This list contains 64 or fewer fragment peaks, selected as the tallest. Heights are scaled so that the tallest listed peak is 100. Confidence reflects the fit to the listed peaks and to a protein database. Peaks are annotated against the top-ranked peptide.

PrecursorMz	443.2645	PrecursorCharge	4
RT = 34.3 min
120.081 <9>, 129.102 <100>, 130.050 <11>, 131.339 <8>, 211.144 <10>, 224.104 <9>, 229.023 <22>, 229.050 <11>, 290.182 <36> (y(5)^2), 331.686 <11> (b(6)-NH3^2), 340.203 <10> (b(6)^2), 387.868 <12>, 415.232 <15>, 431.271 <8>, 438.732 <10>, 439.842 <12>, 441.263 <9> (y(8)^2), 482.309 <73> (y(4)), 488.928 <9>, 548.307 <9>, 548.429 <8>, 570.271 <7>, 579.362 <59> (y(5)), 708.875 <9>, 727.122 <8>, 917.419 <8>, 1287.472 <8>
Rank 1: KARPPEPLSSKPPLPR, 0.90
Chemical formula: C80H136N24O21
Matched intensity: 39%
Cleavages seen: 4 of 15
Measured neutral mass: 1769.029 Da

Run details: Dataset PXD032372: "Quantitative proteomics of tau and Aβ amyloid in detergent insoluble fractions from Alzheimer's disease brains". The sample under study is from Homo sapiens. Conditions of this sample: material: frontal cortex; clinical group: Alzheimer's disease. Digestion enzyme: Lys-N. Run on Orbitrap Eclipse, fragmented with HCD.